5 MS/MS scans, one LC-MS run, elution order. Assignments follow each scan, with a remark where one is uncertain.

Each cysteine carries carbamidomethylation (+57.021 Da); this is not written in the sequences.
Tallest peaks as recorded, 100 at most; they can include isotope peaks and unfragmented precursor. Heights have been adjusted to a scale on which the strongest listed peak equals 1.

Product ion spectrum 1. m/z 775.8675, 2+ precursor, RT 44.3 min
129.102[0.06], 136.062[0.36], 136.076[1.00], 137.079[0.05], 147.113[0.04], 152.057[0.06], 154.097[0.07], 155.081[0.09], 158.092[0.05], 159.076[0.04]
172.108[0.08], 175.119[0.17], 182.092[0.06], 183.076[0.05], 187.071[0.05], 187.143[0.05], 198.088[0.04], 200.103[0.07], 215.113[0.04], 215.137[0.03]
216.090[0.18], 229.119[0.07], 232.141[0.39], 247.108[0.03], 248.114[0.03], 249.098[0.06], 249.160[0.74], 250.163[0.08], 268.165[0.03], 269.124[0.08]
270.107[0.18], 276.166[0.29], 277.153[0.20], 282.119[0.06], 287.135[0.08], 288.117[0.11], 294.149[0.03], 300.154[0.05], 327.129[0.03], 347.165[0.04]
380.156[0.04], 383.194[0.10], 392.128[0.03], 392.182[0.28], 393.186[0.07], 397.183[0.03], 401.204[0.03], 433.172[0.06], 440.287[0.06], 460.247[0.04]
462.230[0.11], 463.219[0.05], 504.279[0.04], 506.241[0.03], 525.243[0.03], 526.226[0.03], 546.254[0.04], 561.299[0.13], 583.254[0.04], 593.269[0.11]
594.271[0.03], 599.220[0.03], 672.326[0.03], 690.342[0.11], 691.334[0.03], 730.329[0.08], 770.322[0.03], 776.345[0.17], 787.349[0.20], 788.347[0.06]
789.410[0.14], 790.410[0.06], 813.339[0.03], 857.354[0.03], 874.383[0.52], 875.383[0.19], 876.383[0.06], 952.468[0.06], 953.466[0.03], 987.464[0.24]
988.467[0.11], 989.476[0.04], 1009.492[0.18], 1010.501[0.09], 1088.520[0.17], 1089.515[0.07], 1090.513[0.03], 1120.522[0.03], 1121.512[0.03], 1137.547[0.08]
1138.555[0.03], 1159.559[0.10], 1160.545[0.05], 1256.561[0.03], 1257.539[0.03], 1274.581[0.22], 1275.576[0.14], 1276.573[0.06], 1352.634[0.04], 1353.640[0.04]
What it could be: {"YIDATISGHMGETR": 0.99}
Marked peaks:
136.076 Imm-Y
137.079 Imm-Y isotope
158.092 y1-NH3
159.076 int DA-CO
175.119 y1
187.071 int DA
187.143 int TI-CO
215.137 int TI
229.119 int ID
249.160 a2
250.163 a2 isotope
270.107 int DAT-H2O
276.166 y2
277.153 b2
282.119 int SGH
288.117 int DAT
300.154 int IDA
392.182 b3
393.186 b3 isotope
401.204 int IDAT
462.230 y4
463.219 b4
546.254 b5-H2O
593.269 y5
594.271 y5 isotope
730.329 y6
770.322 y7-NH3
787.349 y7
788.347 y7 isotope
857.354 y8-NH3
874.383 y8
875.383 y8 isotope
876.383 y8 2nd isotope
987.464 y9
988.467 y9 isotope
989.476 y9 2nd isotope
1088.520 y10
1089.515 y10 isotope
1090.513 y10 2nd isotope
1159.559 y11
1256.561 y12-H2O
1257.539 b12-H2O
1274.581 y12
1275.576 y12 isotope
1276.573 y12 2nd isotope

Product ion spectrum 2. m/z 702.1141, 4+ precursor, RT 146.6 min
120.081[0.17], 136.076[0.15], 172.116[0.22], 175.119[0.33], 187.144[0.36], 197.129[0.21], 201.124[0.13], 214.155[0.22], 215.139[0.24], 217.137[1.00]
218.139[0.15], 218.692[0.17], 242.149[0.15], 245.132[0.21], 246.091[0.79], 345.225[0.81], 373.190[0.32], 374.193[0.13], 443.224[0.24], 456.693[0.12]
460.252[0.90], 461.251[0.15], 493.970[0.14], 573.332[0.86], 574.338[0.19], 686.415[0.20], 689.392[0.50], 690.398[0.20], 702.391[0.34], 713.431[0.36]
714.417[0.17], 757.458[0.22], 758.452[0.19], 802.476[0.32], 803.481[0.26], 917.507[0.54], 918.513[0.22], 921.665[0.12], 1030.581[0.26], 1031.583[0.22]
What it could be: {"MNIPVFHDDQHGTAIISTAAIIN(deam)GLR": 0.90}
Marked peaks:
120.081 Imm-F
175.119 y1
197.129 int PV
201.124 int IS
246.091 b2
345.225 y3
443.224 y4-NH3
460.252 y4
461.251 y4 isotope
573.332 y5
574.338 y5 isotope
686.415 y6
757.458 y7

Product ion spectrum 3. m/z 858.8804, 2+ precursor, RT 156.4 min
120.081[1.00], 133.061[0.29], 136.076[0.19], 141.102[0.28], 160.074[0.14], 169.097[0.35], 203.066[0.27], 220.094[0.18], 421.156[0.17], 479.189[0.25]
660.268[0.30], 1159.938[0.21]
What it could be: {"ETEHYFFDLPAFSN": 0.60}
Marked peaks:
120.081 Imm-F
133.061 y1
136.076 Imm-Y
141.102 int PA-CO
169.097 int PA
203.066 y2-NH3
220.094 y2
479.189 b4-H2O
660.268 b5

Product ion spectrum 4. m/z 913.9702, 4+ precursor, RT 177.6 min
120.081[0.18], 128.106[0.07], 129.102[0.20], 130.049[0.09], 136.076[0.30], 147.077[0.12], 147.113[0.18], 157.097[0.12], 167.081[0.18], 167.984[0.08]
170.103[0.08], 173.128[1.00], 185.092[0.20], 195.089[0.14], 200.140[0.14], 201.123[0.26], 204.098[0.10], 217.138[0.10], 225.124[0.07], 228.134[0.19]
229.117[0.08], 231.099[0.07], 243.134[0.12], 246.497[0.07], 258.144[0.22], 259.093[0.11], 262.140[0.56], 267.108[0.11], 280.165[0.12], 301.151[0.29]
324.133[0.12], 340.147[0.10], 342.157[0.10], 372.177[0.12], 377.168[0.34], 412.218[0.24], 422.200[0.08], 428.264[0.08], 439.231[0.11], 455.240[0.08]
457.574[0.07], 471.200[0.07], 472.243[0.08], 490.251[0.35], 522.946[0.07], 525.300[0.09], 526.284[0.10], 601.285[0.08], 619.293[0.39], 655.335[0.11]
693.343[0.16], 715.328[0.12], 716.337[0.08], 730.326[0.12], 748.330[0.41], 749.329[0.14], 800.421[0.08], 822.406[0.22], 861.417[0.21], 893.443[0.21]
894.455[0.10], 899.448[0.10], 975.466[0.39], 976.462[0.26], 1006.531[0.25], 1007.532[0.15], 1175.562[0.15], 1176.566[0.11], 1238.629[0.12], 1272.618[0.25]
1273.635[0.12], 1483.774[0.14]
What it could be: {"SLGAAGVHEAIYSLLMLEHGFIAPSINIEELDDK": 0.90}
Marked peaks:
120.081 Imm-F
129.102 y1-H2O
136.076 Imm-Y
147.113 y1
157.097 int GV
167.081 int PS-H2O
173.128 a2
185.092 int PS
195.089 int HG
200.140 int IN-CO
201.123 b2
225.124 int LE-H2O
228.134 int IN
229.117 int LD
243.134 int LE
258.144 b3
259.093 int EE
262.140 y2
267.108 int HE
342.157 int HGF
372.177 int IEE
377.168 y3
412.218 int PSIN
422.200 y7-H2O++
439.231 b6-H2O
455.240 int HGFI
471.200 int EHGF
472.243 y4-H2O
490.251 y4
525.300 int PSINI
601.285 y5-H2O
619.293 y5
730.326 y6-H2O
748.330 y6
749.329 y6 isotope
822.406 b9
861.417 y7
893.443 b10
899.448 y16++
975.466 y8
976.462 y8 isotope
1006.531 b11
1007.532 b11 isotope
1175.562 y10
1176.566 y10 isotope
1238.629 b13-H2O
1272.618 y11

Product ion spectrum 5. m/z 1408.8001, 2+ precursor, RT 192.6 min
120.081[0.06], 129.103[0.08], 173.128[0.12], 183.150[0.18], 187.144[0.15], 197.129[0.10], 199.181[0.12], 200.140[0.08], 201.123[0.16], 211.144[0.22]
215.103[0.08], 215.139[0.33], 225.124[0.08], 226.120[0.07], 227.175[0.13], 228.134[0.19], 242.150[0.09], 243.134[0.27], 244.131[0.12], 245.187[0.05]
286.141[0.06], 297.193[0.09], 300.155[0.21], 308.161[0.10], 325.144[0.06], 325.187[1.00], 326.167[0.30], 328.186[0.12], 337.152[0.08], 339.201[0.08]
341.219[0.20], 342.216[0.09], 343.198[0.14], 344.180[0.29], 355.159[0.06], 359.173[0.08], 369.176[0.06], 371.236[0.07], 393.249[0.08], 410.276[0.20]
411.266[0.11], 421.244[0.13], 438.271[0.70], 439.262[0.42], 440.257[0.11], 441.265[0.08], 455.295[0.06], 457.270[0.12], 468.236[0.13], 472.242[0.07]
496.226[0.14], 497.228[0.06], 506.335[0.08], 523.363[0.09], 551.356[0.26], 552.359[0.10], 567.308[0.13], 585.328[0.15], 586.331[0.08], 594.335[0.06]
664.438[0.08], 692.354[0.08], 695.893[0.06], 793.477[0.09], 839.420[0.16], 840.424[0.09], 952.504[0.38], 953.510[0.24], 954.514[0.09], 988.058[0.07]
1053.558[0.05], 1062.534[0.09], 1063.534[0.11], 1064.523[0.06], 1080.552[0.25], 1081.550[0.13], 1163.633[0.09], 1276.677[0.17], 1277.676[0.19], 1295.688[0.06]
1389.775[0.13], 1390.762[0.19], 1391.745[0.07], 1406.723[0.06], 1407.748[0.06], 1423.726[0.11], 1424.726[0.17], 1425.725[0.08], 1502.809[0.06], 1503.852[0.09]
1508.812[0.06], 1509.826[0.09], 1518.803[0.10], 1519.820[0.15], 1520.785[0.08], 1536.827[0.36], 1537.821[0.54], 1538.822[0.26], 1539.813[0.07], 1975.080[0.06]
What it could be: {"ELTLQPFNHPVFIPINLILEGVSLL": 0.90}
Marked peaks:
120.081 Imm-F
215.139 a2
225.124 b2-H2O
226.120 int GVS-H2O
227.175 y2-H2O
243.134 b2
244.131 int GVS
245.187 y2
286.141 int EGV
300.155 int LEG
325.187 int PIN
326.167 b3-H2O
339.201 int LQP
341.219 int INL
343.198 int TLQ
344.180 b3
359.173 int PFN
438.271 int IPIN
439.262 b4-H2O
457.270 b4
551.356 int PINLI
552.359 int PINLI isotope
567.308 b5-H2O
585.328 b5
586.331 b5 isotope
664.438 int PINLIL
692.354 int PFNHPV
1062.534 b9-H2O
1063.534 b9-NH3
1080.552 b9
1081.550 b9 isotope
1276.677 b11
1277.676 b11 isotope
1406.723 b12-NH3
1423.726 b12
1424.726 b12 isotope
1425.725 b12 2nd isotope
1518.803 b13-H2O
1519.820 b13-NH3
1536.827 b13
1537.821 b13 isotope
1538.822 b13 2nd isotope
1539.813 b13 3rd isotope

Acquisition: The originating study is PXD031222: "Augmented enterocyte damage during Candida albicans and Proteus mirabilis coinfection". Organisms in this study: Candida albicans and Proteus mirabilis HI4320. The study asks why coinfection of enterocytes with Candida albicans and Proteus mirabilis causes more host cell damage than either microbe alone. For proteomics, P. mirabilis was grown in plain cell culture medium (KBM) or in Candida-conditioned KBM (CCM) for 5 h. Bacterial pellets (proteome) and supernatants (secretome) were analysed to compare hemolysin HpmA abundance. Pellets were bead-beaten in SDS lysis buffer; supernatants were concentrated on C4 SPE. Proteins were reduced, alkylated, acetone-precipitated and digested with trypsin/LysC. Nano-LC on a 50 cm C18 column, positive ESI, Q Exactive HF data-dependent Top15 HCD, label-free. Recorded for this sample: strain: HI4320; medium: KBM cell culture medium; treatment: none (unconditioned medium); time: 5 h. Peptides were generated by digestion with trypsin. Mass spectrometer used: Q Exactive HF.